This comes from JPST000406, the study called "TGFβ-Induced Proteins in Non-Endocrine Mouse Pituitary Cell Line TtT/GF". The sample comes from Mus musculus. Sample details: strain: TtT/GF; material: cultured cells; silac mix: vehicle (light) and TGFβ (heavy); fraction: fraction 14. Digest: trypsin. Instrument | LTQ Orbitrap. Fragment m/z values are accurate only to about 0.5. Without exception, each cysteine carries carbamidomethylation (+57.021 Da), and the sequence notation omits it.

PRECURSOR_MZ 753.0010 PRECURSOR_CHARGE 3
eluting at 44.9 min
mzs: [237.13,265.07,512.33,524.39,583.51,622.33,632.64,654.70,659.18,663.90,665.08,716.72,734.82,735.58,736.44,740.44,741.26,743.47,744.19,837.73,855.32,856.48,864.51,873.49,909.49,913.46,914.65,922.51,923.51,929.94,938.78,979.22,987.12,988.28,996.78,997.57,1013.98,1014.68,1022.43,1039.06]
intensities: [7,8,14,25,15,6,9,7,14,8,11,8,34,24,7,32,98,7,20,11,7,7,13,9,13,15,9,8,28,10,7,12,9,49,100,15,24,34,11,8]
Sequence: TYFSCTSAHTSTGDGTAMVTR[Label:13C(6)] (99%)
Modifications: a heavy SILAC label on R21
Calculated mass: 2255.9883 Da
Precursor mass error: -3.1 ppm
Matched intensity: 68%
Cleavages seen: 12 of 20
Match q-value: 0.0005
Source protein: Succinate dehydrogenase [ubiquinone] flavoprotein subunit, mitochondrial (Sdha, Q8K2B3)
Location: 262-282
Species: Mus musculus
Observed mass: 2255.981 Da
Stretches of unproven order: T1-Y2, S4-C5, T6-S11, G15-T16
Peak annotations: 237.13 a2; 265.07 b2; 512.33 y4; 583.51 y5; 622.33 b11^2; 659.18 b5; 663.90 b12-18^2; 665.08 y19^3; 740.44 y15-18^2; 741.26 y7; 837.73 b16^2; 856.48 y8; 864.51 b17-18^2; 873.49 b17^2; 913.46 y9; 914.65 y9 M+1; 923.51 y18^2; 929.94 b18-18^2; 938.78 b18^2; 988.28 b19^2; 996.78 y19^2; 1014.68 y10; 1039.06 b20^2